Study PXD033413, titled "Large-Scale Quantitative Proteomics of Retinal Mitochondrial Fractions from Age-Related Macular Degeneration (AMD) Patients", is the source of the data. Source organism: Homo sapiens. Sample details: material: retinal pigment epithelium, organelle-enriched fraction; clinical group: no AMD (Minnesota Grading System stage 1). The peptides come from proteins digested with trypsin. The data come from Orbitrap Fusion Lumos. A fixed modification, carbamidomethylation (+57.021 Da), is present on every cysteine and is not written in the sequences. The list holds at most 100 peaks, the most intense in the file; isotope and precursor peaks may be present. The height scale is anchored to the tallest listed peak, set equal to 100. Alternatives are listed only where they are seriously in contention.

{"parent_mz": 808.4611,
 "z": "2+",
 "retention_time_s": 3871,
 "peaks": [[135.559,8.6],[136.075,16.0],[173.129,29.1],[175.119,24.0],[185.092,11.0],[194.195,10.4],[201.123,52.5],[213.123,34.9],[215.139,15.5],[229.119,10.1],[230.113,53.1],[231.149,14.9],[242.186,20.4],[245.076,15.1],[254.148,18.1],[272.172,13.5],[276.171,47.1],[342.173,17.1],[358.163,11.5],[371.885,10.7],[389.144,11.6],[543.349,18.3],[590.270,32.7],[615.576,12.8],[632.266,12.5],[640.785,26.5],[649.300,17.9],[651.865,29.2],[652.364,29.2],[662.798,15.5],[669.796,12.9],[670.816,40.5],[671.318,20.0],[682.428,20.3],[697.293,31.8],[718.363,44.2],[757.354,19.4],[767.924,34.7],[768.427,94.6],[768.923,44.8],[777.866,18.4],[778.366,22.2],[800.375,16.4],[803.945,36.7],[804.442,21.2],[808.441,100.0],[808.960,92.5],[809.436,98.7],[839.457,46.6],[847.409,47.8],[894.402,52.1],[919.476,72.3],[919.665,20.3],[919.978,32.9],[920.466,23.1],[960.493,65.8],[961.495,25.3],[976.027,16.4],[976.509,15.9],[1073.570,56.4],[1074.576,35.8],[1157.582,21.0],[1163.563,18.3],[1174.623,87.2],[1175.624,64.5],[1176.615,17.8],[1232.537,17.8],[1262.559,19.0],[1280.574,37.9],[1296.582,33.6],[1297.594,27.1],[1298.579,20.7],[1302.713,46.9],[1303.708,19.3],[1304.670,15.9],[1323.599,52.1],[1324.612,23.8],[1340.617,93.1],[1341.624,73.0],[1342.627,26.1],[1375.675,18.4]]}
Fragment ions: y1 +R at 175.119, y2 +P at 272.172, y5 +TGC at 590.270, y6 +K at 718.363, y7 +E at 847.409, y8 +L at 960.493, y9 +L at 1073.570, y10 +T at 1174.623, y11 +K at 1302.713, y11²⁺ at 651.865, b2 +SL at 201.123, b5 +IKT at 543.349, a2 at 173.129, y11²⁺ iso1 at 652.364, y8 iso1 at 961.495, y9 iso1 at 1074.576, y10 iso1 at 1175.624, y11 iso1 at 1303.708
Suggested sequence: SLIKTLLEKTGCPR, 99%
Chemical formula: C70H126N20O21S
Theoretical neutral mass: 1614.9127 Da
Error: -3.1 ppm
Explained intensity: 27%
Bond coverage: 10 of 13
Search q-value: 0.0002
From protein: Zinc transporter ZIP12 (SLC39A12, Q504Y0)
Taxon: Homo sapiens
Precursor neutral mass: 1614.908 Da
Order not shown by the fragments: S1-L2, T10-C12